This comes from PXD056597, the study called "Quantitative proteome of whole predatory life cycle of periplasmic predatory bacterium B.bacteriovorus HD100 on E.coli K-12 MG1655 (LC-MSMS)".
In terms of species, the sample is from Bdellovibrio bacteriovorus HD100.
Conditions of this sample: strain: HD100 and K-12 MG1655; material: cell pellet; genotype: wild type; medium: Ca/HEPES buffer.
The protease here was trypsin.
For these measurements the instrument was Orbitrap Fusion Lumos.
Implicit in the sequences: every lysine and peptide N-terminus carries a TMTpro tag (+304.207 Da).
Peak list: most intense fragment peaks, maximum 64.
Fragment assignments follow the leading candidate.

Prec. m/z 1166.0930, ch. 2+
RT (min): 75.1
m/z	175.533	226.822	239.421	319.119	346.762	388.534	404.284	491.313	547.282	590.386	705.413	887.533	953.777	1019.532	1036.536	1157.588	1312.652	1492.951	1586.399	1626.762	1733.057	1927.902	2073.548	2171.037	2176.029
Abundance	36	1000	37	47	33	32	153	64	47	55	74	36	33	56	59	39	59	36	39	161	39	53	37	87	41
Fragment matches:
m/z 547.28: y5
m/z 1036.54: y10
m/z 1312.65: y12
m/z 1626.76: y15
m/z 1927.90: y18
m/z 404.28: b1
m/z 491.31: b2
m/z 590.39: b3
m/z 705.41: b4
m/z 1019.53: b7
m/z 1157.59: precursor-17^2
Ranking: {"VSVDGQEFEATAFVTSPSR": "90%"}
Mods: only the fixed ones | Monoisotopic mass: 2330.1715 Da | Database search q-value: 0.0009 | Neutral mass: 2330.171 Da | Residues the ladder does not order: G5-E7, F8-E9, A10-V14, T15-R19